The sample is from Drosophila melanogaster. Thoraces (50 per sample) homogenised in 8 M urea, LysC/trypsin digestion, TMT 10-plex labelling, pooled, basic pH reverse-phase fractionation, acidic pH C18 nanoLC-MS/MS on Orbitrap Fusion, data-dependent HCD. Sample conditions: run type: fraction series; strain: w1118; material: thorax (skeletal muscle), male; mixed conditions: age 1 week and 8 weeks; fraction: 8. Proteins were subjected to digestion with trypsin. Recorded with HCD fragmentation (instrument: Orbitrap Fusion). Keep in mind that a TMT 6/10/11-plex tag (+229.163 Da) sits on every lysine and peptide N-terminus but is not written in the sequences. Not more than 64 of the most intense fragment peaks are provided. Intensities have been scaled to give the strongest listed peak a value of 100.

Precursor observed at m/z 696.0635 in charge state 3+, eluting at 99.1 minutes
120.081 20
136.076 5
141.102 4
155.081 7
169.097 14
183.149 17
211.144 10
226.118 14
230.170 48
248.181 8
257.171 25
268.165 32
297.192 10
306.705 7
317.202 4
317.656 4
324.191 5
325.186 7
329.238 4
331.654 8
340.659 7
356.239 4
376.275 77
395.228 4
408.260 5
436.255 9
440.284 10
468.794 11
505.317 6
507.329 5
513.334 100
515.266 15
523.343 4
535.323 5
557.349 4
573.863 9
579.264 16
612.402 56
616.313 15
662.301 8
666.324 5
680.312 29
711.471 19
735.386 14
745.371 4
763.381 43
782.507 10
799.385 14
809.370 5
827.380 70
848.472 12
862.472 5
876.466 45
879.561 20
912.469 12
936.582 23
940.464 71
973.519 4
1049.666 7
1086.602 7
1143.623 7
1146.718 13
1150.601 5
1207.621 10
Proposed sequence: SM(+15.99)DTFLPLGPAVVHK - confident
Modified residues: oxidation on M2; Formula: C90[13C]8H158N20[15N]2O25S; Mass error: -0.6 ppm; Share of listed intensity explained: 89%; Bond coverage: 13 of 14; Taxon: Drosophila melanogaster; Observed mass: 2085.169 Da; Order not fixed by the main ion series: M2-D3
Ion assignments: 120.081 [imm(F)] | 141.102 [internal-PA-CO] | 155.081 [internal-GP] | 169.097 [internal-PA] | 183.149 [internal-LP-CO] | 211.144 [internal-LP] | 226.118 [internal-GPA] | 230.170 [cleaved tag] | 257.171 [y2++] | 268.165 [internal-PLG] | 306.705 [y3++] | 317.202 [b1] | 325.186 [internal-GPAV] | 356.239 [y4++] | 376.275 [y1] | 436.255 [internal-PLGPA] | 440.284 [y6++] | 468.794 [y7++] | 513.334 [y2] | 515.266 [b3-CH4SO] | 535.323 [internal-PLGPAV] | 573.863 [y9++] | 579.264 [b3] | 612.402 [y3] | 616.313 [b4-CH4SO] | 662.301 [b4-H2O] | 680.312 [b4] | 711.471 [y4] | 763.381 [b5-CH4SO] | 782.507 [y5] | 799.385 [a5] | 809.370 [b5-H2O] | 827.380 [b5] | 876.466 [b6-CH4SO] | 879.561 [y6] | 912.469 [a6] | 936.582 [y7] | 940.464 [b6] | 973.519 [b7-CH4SO] | 1049.666 [y8] | 1086.602 [b8-CH4SO] | 1143.623 [b9-CH4SO] | 1146.718 [y9] | 1150.601 [b8] | 1207.621 [b9]